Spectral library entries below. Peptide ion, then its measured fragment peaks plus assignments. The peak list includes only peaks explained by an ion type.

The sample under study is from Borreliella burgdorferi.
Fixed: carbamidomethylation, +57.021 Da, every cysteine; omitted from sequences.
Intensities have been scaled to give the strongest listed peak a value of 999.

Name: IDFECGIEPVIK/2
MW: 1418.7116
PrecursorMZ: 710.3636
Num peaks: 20
120.081 971 immonium F
129.102 589 y1-H2O
130.086 217 y1-NH3
147.113 354 y1
201.124 200 a2
229.119 408 b2
260.197 365 y2
300.156 891 GIE internal
310.213 88 PVI internal
376.188 113 b3
456.319 999 y4
460.186 88 ECGI internal
567.350 84 y5-H2O
585.362 155 y5
755.467 509 y7
915.498 531 y8
1044.540 265 y9
1191.620 83 y10
1192.643 95 y10 13C
1306.630 156 y11
Posterior probability: 0.99